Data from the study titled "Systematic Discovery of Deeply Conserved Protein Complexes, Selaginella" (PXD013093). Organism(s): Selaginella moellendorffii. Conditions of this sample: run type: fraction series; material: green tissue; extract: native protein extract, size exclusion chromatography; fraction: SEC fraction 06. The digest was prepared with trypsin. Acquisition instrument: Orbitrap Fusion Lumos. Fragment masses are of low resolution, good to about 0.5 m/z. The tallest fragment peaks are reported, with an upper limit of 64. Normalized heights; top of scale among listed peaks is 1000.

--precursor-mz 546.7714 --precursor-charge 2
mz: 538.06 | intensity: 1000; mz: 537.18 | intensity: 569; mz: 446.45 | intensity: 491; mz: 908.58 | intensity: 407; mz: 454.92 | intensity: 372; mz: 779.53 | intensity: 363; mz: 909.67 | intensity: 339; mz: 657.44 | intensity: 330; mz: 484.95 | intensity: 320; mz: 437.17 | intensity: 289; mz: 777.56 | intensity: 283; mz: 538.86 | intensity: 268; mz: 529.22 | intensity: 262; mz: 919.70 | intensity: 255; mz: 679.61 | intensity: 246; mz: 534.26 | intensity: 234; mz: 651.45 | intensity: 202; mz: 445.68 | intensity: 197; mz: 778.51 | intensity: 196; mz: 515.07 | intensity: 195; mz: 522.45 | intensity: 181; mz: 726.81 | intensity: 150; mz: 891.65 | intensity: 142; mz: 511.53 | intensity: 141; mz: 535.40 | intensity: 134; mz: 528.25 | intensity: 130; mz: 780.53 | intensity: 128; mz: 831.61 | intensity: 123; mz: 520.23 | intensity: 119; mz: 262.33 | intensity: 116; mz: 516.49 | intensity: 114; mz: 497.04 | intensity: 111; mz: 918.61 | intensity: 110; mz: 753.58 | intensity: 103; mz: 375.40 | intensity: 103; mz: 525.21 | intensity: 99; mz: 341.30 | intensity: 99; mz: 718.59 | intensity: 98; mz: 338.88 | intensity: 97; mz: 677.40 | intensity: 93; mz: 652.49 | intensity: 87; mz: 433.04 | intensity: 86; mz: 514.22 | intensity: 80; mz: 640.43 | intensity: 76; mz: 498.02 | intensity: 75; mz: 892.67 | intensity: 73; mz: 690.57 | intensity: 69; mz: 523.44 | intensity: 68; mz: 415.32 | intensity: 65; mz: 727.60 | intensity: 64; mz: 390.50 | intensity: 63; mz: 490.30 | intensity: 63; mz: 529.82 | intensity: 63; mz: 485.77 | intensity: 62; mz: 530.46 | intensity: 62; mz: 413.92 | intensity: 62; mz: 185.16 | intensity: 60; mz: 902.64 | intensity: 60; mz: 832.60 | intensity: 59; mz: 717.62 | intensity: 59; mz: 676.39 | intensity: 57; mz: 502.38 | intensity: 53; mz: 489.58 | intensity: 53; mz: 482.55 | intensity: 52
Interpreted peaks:
y2: 262.33
y3: 375.40
y4: 522.45
y5: 651.45
y6: 779.53
y6 2+: 390.50
y7: 908.58
y7 2+: 454.92
y8 2+: 511.53
b2: 185.16
b6: 718.59
b7: 831.61
b8: 918.61
parent-H2O 2+: 538.06
y4 M+1: 523.44
y5 M+1: 652.49
y6 M+1: 780.53
b7 M+1: 832.60
Leading candidate: ALEQEM[Oxidation]LSR 99%
Chemical formula: C44H77N13O17S
Calculated mass: 1091.5281 Da
Error: +0.1 ppm
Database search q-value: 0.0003
Organism: Selaginella moellendorffii
Measured neutral mass: 1091.528 Da